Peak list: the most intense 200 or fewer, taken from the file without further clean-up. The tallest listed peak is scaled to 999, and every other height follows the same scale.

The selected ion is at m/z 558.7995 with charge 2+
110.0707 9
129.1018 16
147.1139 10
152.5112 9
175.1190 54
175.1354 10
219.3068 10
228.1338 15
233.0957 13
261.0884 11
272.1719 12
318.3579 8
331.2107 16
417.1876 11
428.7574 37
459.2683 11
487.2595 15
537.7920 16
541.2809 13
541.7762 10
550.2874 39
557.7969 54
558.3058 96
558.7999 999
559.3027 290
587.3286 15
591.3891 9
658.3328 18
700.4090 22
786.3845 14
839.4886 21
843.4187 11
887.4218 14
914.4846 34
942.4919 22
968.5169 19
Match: MERLQQGVR [99%]
PTMs: none; Molecular formula: C45H81N17O14S; Calculated monoisotopic mass: 1115.5870 Da; Intensity explained: 84%; Protein match: Excitatory amino acid transporter 1 (Slc1a3, P56564); Organism: Mus musculus; Neutral mass: 1115.584 Da
What each peak is:
558.7999	precursor++
559.3027	precursor++ isotope
175.1190	y1
550.2874	precursor-NH3++
428.7574	y7++
914.4846	a8
942.4919	b8
700.4090	y6
839.4886	y7-NH3
968.5169	y8-NH3
658.3328	b5
331.2107	y3
587.3286	y5
786.3845	b6
233.0957	a2
417.1876	b3
843.4187	b7
459.2683	y4
261.0884	b2

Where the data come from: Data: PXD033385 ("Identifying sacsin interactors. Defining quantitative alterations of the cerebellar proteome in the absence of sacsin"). The study's record names Homo sapiens and Mus musculus. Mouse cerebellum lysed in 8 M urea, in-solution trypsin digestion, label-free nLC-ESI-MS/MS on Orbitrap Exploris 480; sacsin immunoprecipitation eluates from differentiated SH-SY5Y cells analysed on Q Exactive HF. Sample conditions: strain: C57BL/6; material: cerebellum; genotype: wild type; extract: whole tissue lysate (8 M urea); method: Orbitrap Exploris 480. Digestion protease: trypsin. Fragmentation | HCD.